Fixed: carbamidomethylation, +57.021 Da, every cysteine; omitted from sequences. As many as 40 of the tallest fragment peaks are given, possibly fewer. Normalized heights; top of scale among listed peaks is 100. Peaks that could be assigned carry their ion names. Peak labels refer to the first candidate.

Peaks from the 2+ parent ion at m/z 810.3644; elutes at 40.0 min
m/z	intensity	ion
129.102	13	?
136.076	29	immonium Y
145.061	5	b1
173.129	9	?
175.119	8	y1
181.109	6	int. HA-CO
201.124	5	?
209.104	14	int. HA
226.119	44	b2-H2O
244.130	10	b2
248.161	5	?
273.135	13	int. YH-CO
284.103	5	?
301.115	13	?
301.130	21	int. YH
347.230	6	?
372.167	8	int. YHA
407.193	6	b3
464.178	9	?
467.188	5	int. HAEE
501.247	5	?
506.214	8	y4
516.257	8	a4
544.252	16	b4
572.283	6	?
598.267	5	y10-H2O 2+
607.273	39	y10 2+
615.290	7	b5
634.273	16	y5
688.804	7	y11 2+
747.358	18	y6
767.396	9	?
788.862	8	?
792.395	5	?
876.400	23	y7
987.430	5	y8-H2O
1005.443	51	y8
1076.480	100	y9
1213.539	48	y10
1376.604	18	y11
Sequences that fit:
* (+43.01)-TVYHAEEIQCNGR, secure
Modified residues: carbamylation on the N-terminus
Molecular formula: C66H102N22O24S
Theoretical neutral mass: 1618.7158 Da
Mass error: -1.0 ppm
Matched intensity: 85%
Cleavages seen: 10 of 12
Organism: Homo sapiens
Measured neutral mass: 1618.714 Da
Stretches of unproven order: C10-G12

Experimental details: The material is from Homo sapiens. Sample details: clinical group: histologically normal; time: fetal; material: heart; extract: basic reversed-phase peptide fractionation; method: basic reversed-phase fractionation, LTQ Orbitrap Elite; fraction: 03. Digestion of the proteins employed trypsin. Fragmentation | HCD.